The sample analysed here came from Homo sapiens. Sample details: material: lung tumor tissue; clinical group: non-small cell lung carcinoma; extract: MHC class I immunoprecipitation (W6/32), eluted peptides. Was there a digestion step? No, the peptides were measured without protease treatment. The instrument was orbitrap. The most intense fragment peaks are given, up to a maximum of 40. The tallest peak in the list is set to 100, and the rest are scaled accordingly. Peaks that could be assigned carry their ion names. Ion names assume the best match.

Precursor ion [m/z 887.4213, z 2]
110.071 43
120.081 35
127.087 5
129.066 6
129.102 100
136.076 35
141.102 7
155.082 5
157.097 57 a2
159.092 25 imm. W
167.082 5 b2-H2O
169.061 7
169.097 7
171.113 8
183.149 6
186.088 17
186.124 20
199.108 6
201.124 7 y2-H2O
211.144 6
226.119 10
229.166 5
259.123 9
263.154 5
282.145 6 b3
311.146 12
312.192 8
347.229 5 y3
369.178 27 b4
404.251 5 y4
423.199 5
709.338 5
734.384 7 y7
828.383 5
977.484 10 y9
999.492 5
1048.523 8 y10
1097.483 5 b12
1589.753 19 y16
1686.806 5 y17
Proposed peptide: SPPSGGGWAGWGSWGKSL [0.99]
Theoretical neutral mass: 1772.8271 Da; Precursor mass error: +0.6 ppm; Bond coverage: 10 of 17; Protein match: Protein NOXP20 (FAM114A1, Q8IWE2); Species: Homo sapiens; Measured neutral mass: 1772.828 Da; Residues whose order the peaks leave open: G5-W8, G10-W11, S13-W14, K16-L18